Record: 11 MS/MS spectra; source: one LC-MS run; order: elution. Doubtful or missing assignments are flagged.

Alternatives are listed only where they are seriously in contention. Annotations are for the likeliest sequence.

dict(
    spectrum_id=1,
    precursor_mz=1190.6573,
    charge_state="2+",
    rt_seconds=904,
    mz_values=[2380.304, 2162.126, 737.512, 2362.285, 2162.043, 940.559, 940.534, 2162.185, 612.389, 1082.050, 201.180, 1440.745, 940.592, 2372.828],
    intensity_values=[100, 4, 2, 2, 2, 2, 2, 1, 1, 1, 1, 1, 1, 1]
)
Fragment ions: 612.389: y5, 737.512: b1, 940.559: y8, 1440.745: b8, 2380.304: prec
Interpretation: [+304.2054]-K[+304.2054]GSEEEGDITNPINLR (toss-up)

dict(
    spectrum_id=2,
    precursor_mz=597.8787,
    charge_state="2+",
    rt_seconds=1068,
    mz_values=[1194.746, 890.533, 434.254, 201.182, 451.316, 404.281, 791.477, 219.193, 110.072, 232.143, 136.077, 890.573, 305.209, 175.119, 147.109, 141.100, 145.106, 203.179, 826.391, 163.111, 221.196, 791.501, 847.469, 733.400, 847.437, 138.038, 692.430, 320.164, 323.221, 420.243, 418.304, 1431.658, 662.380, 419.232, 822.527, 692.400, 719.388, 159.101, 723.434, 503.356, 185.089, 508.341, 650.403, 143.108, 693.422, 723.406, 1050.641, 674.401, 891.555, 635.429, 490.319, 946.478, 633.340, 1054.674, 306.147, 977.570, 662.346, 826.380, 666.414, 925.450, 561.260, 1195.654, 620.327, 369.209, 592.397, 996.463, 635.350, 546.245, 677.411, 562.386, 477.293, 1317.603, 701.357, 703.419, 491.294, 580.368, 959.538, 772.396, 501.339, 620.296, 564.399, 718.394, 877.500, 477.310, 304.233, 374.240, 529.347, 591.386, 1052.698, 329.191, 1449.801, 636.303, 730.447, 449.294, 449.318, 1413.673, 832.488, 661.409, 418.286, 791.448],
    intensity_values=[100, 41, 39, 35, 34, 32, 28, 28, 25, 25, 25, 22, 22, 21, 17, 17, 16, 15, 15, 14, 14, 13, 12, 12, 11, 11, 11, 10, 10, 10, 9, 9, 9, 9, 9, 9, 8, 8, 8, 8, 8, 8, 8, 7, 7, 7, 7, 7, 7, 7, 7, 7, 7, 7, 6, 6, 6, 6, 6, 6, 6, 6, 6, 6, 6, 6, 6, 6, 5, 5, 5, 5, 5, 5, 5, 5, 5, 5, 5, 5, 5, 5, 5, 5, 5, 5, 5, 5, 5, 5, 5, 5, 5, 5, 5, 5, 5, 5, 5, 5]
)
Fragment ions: 136.077: imm. Y, 175.119: y1, 404.281: b1, 529.347: y5, 666.414: b3, 723.434: b4, 791.477: y7, 1194.746: prec
Interpretation: [+304.2054]-VVYGVVVR (very likely)
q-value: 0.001 | From protein: 50S ribosomal protein (Ahy_A01g004134, A0A445EV02)
Further peaks fit a co-eluting peptide: [+304.2054]-EINGAGINSSFAVHQDVDGR (4+, m/z 598.30): 232.143: y2, 561.260: y5, 826.380: y7, 925.450: y8, 1431.658: y13

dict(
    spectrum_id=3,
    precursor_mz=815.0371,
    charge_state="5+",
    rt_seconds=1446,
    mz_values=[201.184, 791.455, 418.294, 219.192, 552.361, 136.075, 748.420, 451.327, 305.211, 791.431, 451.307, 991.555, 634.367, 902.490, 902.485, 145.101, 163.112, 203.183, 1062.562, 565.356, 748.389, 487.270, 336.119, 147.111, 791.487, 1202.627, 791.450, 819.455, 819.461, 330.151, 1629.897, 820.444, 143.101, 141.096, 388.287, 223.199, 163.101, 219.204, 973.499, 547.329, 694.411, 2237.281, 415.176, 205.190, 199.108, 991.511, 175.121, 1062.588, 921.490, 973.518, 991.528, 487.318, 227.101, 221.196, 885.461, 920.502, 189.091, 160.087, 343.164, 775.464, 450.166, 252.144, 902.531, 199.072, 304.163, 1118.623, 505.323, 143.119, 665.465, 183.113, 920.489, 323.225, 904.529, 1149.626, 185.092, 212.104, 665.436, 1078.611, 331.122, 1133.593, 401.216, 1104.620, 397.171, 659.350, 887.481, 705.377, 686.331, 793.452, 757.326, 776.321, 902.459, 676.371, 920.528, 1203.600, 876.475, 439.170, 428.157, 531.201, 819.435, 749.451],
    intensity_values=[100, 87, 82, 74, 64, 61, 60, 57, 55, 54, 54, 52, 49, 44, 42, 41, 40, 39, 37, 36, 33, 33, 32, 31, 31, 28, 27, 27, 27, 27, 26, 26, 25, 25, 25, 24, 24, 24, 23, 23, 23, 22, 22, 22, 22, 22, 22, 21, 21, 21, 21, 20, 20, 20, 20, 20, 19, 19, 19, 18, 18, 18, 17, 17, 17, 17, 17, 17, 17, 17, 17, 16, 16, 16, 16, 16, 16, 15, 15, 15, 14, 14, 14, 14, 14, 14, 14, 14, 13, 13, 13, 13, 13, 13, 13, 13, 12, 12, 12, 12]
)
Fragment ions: 305.211: whole tag, 331.122: int SEN, 418.294: b1, 451.327: y1, 487.270: y6-H2O++, 487.318: b2-H2O, 505.323: b2, 565.356: y2, 634.367: b3, 694.411: y3, 748.420: b4, 791.455: y4, 819.455: b5, 902.490: b6-H2O, 920.502: b6, 973.518: b7-H2O, 991.528: b7, 1062.562: b8, 1133.593: b9, 1149.626: y8, 1202.627: b10-H2O, 1203.600: b10-NH3
Interpretation: [+304.2054]-LSENATAAASIEVENK[+304.2054]PSETSAIASAEPENK[+304.2054] (very likely)
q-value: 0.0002 | From protein: HMA domain-containing protein (Ahy_B02g059710, A0A445AH09)

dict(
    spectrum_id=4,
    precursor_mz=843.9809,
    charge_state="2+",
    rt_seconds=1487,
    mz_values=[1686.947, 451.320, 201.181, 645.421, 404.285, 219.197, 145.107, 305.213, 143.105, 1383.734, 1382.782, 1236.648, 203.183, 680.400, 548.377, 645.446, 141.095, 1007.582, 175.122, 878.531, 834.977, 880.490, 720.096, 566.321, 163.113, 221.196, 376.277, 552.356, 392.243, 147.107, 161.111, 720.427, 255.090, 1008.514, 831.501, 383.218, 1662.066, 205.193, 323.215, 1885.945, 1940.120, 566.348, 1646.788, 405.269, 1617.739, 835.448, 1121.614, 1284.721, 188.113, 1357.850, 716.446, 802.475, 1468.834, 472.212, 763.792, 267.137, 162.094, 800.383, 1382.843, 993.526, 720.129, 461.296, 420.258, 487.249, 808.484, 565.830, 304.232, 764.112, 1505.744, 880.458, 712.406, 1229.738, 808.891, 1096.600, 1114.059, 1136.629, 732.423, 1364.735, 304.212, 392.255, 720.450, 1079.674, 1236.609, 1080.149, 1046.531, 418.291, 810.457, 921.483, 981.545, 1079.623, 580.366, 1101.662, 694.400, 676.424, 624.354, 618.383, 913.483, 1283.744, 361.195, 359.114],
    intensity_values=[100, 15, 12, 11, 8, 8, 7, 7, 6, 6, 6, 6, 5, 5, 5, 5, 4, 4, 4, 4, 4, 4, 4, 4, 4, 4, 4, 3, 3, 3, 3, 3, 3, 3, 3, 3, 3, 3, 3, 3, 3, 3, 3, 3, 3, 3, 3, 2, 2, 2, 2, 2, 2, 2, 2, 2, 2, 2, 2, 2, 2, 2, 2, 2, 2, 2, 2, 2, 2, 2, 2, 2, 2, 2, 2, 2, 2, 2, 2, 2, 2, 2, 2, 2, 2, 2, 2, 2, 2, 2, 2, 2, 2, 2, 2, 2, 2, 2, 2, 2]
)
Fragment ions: 305.213: whole tag, 404.285: b1, 451.320: y1, 566.348: y2, 680.400: b3, 834.977: prec-H2O++, 878.531: y6, 880.458: b5, 1007.582: y7, 1008.514: b7, 1121.614: b8, 1136.629: y8, 1236.648: b9
Interpretation: [+304.2054]-VFEEAGALDK[+304.2054] (very likely)
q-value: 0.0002

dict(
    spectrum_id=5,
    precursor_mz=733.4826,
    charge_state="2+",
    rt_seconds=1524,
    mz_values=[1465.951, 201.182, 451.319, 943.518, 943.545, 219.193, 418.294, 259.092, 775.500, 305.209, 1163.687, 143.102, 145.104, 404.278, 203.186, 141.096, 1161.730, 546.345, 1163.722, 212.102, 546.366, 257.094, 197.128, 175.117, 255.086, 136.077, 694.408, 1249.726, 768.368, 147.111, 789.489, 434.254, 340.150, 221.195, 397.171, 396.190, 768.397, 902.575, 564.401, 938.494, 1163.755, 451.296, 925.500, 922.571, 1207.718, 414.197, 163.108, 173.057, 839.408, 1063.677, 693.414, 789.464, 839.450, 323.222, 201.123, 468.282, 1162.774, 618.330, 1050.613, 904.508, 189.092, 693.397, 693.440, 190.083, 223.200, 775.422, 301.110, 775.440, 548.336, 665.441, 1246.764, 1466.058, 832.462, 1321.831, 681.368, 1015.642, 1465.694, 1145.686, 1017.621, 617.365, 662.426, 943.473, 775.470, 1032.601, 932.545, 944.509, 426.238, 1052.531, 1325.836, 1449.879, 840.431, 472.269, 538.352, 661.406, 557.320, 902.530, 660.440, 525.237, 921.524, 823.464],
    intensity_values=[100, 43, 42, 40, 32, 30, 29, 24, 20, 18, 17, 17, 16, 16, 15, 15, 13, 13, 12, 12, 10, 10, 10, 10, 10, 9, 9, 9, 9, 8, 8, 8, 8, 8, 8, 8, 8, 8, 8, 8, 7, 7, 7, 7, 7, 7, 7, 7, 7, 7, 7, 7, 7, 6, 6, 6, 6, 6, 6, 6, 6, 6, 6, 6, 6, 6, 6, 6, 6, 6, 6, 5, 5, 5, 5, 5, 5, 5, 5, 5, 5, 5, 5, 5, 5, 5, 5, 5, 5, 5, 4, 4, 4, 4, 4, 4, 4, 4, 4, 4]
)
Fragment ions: 404.278: b1, 451.296: y5-NH3++, 451.319: y1, 548.336: b3, 564.401: y2, 661.406: b4, 789.489: b5, 902.575: b6, 1015.642: b7, 1465.951: prec
Interpretation: [+304.2054]-VSGLQLLK[+304.2054] (very likely)
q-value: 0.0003

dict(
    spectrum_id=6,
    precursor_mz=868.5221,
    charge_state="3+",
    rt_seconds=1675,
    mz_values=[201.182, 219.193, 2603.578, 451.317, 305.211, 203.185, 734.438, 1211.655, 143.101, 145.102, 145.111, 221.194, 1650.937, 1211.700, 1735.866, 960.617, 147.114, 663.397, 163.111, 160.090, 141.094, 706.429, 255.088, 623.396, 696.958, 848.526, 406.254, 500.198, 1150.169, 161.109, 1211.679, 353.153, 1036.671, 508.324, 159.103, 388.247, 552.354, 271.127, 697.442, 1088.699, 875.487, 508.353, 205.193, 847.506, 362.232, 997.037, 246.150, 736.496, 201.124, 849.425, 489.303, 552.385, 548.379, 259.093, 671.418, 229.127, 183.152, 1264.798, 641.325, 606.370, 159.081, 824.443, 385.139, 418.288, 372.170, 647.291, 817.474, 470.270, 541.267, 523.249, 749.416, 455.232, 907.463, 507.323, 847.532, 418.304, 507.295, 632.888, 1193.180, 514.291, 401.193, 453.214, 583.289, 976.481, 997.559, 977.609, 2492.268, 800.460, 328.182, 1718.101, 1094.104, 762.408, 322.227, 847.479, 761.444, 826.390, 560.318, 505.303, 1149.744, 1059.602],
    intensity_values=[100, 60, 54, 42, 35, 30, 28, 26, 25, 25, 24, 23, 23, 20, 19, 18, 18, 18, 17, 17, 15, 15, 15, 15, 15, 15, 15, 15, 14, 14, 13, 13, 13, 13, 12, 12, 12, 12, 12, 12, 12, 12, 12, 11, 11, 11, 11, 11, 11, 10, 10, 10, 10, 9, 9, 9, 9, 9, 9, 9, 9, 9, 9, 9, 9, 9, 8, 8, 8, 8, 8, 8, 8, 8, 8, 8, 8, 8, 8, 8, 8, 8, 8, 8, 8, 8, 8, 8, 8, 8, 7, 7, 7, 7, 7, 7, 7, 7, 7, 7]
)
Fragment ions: 305.211: whole tag, 406.254: b1, 451.317: y1, 489.303: b2-H2O, 606.370: b3, 663.397: b4, 696.958: b8++, 734.438: b5, 800.460: y4, 847.506: b6, 960.617: b7, 1211.655: y8
Interpretation: [+304.2054]-TTVGALLK[+304.2054]PLNSEYGK[+304.2054] (very likely)
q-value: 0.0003

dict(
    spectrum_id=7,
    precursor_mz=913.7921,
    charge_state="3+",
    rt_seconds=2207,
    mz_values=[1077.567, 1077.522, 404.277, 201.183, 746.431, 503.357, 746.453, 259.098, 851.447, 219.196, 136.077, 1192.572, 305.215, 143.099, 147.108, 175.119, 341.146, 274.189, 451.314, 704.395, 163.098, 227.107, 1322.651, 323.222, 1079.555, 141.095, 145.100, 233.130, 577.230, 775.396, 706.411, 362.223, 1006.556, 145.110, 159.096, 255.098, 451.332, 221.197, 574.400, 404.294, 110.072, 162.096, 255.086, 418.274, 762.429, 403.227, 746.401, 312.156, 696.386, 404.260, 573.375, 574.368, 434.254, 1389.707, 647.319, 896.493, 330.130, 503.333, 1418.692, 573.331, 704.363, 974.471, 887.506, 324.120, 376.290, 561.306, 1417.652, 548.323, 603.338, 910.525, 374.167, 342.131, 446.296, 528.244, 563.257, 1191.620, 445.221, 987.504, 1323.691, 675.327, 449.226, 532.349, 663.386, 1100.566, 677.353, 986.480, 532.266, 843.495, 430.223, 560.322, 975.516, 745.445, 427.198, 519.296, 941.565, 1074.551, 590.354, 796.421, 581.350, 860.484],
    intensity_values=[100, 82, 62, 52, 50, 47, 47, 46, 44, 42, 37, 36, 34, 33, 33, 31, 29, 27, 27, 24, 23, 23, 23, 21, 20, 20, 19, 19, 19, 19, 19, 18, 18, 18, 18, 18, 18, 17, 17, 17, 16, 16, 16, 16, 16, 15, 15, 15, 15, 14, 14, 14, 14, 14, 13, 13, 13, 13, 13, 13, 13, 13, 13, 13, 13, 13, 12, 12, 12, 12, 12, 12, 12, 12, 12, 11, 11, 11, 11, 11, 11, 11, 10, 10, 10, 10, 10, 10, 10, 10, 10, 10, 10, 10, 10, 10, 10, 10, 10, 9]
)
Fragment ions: 136.077: imm. Y, 175.119: y1, 274.189: y2, 324.120: int DPE-H2O, 341.146: int DPQ, 342.131: int DPE, 374.167: int PEF, 376.290: a1, 403.227: y3, 404.277: b1, 503.357: b2, 573.331: y5, 704.363: y6, 746.431: b5, 843.495: b6, 851.447: y7, 1006.556: b7, 1077.522: y9, 1192.572: y10, 1322.651: b10, 1417.652: y12
Interpretation: [+304.2054]-VVAGDPYNSDPQDPEFMGIEVR (very likely)
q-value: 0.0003 | From protein: Mg-protoporphyrin IX chelatase (Ahy_A03g011472, A0A445DQT9)

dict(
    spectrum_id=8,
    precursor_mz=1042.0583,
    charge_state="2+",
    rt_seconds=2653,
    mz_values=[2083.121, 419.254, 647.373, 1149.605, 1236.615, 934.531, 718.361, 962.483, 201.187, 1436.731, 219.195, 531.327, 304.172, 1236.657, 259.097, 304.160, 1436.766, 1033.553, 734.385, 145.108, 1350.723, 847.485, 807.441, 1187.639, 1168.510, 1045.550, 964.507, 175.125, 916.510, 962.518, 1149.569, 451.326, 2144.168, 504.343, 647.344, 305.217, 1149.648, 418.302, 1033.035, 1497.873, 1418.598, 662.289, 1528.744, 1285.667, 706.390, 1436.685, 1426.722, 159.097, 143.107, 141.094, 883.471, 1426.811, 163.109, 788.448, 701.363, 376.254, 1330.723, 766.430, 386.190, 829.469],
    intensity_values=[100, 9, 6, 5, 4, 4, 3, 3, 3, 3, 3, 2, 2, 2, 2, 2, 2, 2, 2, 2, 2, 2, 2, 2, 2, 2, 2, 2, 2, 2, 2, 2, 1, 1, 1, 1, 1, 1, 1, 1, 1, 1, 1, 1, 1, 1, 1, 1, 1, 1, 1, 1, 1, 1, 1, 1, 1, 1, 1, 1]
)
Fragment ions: 419.254: b1, 504.343: a2, 531.327: y5, 647.373: b3, 734.385: b4, 807.441: y7, 829.469: b5-H2O, 847.485: b5, 916.510: b6-H2O, 934.531: b6, 1033.035: prec-H2O++, 1033.553: prec-NH3++, 1149.605: y11, 1187.639: b9-H2O, 1236.615: y12, 1436.731: y14
Interpretation: [+304.2054]-NIDSLSPSSAFEALTAR (very likely)
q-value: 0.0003 | From protein: NAD(+) diphosphatase (Ahy_B10g100660, A0A444WXE9)

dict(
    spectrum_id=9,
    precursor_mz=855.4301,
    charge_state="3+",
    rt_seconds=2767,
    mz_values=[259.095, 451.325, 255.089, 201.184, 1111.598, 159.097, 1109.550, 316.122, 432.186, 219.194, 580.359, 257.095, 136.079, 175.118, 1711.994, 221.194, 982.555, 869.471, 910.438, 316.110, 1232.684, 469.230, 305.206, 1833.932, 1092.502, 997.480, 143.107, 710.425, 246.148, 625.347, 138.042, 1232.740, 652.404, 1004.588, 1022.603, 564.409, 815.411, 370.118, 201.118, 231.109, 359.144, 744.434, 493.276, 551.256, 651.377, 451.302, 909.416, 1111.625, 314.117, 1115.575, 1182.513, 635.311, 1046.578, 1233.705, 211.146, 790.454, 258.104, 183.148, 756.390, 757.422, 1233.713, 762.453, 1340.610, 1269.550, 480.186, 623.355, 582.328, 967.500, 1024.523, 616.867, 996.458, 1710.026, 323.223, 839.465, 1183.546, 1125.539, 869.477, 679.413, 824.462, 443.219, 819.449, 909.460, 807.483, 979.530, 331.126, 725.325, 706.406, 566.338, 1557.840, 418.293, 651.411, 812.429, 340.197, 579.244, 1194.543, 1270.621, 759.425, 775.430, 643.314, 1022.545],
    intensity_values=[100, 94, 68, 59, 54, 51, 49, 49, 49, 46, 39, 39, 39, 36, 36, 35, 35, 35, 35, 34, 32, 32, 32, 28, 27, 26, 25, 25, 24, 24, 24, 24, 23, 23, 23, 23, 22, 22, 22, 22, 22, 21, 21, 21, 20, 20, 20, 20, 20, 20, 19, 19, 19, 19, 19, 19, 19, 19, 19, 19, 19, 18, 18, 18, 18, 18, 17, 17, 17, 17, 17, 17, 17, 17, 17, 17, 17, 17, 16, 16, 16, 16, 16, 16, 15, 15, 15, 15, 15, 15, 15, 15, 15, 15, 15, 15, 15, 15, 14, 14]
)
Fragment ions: 136.079: imm. Y, 175.118: y1, 756.390: b4, 869.471: b5, 909.416: y8, 982.555: b6, 996.458: y9, 1111.598: b7, 1182.513: y11, 1269.550: y12, 1340.610: y13
Interpretation: [+304.2054]-SYSNLLELASGESPSFGTMNR (very likely)
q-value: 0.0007

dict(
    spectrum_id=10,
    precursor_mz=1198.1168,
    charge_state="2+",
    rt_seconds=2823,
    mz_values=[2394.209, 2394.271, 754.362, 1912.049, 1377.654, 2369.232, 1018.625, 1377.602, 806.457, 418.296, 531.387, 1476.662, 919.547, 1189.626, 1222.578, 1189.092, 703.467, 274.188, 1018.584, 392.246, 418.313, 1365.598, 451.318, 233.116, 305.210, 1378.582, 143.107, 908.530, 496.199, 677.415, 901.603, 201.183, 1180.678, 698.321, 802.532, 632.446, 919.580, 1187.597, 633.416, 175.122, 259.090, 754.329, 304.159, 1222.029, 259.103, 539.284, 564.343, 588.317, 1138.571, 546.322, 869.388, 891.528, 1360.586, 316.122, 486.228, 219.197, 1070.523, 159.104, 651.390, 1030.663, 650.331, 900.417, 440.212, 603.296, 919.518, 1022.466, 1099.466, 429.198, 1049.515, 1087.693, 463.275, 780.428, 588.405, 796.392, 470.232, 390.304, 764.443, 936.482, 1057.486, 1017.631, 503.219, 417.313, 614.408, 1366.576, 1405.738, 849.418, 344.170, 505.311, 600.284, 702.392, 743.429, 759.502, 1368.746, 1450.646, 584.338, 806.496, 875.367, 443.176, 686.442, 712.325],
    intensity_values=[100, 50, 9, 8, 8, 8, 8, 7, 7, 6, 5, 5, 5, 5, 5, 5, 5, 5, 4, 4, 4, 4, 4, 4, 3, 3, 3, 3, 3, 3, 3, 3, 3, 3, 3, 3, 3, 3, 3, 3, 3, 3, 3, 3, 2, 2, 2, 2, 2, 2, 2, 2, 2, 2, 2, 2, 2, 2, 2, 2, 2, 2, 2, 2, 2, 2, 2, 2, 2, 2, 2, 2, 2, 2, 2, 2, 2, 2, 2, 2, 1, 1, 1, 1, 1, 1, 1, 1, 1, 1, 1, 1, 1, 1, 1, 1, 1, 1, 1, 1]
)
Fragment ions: 175.122: y1, 392.246: b1, 463.275: b2, 503.219: y5-NH3, 546.322: b3-H2O, 677.415: b4, 754.362: y7, 806.457: b5, 869.388: y8, 919.547: b6, 1018.625: b7, 1099.466: y10-H2O, 1189.092: prec-H2O++, 1360.586: y12-NH3, 1377.602: y12, 1476.662: y13
Interpretation: [+304.2054]-SATIEIVPYFTDSFGNSSR (near certain)
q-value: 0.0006 | From protein: Serine/threonine-protein phosphatase 2A activator (Ahy_A03g017035, A0A445E5B9)

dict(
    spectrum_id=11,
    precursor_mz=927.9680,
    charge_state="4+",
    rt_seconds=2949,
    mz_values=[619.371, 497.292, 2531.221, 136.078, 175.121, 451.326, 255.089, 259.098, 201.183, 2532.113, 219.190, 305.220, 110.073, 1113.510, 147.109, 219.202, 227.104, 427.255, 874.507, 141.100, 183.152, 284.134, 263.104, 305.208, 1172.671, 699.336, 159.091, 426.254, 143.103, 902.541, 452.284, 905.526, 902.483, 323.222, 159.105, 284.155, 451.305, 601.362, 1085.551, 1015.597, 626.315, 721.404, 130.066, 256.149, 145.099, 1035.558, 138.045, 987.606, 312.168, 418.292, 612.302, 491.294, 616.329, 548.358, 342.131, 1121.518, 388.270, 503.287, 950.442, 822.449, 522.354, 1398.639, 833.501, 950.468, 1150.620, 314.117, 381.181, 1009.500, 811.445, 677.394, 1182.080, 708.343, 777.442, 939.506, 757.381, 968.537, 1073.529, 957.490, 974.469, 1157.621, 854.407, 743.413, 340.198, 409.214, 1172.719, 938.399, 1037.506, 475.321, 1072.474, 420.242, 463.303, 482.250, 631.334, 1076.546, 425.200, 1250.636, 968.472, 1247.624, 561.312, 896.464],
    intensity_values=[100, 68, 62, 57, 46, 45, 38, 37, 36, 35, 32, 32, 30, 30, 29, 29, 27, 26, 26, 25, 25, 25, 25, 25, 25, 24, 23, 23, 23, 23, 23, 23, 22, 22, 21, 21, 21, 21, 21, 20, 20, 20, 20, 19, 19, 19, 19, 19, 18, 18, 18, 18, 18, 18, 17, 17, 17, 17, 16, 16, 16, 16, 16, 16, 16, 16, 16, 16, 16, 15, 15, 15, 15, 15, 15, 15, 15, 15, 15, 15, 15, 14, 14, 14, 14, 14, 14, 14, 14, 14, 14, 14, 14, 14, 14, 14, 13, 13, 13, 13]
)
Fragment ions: 136.078: imm. Y, 159.091: imm. W, 175.121: y1, 312.168: y3-NH3, 409.214: y4-NH3, 426.254: y4, 497.292: y5, 601.362: b3-H2O, 612.302: y6, 619.371: b3, 987.606: a6, 1015.597: b6, 1072.474: y10, 1182.080: y20++, 2531.221: y22
Interpretation: [+42.0106]-GSK[+304.2054]PWLYPAPTYRPLETFWDTDEDAPGPR (very likely)
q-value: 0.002

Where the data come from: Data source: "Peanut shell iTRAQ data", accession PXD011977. Source organism: Arachis hypogaea. Recorded for this sample: run type: fraction series; material: shell; extract: high-pH reversed-phase peptide fraction; itraq channels: mixed treatment conditions. Enzyme: trypsin. Data were collected on TripleTOF 5600.